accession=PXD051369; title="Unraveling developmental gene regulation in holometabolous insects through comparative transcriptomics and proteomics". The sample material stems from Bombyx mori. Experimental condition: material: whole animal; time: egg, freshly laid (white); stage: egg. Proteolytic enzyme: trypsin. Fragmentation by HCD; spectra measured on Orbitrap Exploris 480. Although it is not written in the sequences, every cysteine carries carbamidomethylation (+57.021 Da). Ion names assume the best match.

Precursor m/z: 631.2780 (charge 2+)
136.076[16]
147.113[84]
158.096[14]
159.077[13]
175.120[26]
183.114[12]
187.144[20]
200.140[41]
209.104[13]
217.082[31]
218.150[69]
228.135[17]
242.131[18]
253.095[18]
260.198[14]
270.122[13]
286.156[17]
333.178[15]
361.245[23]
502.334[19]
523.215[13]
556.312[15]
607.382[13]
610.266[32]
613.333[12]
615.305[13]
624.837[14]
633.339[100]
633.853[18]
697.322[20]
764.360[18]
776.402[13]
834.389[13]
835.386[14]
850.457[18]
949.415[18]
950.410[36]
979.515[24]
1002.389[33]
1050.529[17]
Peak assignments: y1 +K 147.113; y2 +A 218.150; y3 +D 333.178; y2-H2O 200.140; a2 286.156
Ranked matches:
1) [+26.0157]-TWDHFTDDAK [unlikely]
Measured neutral mass: 1260.541 Da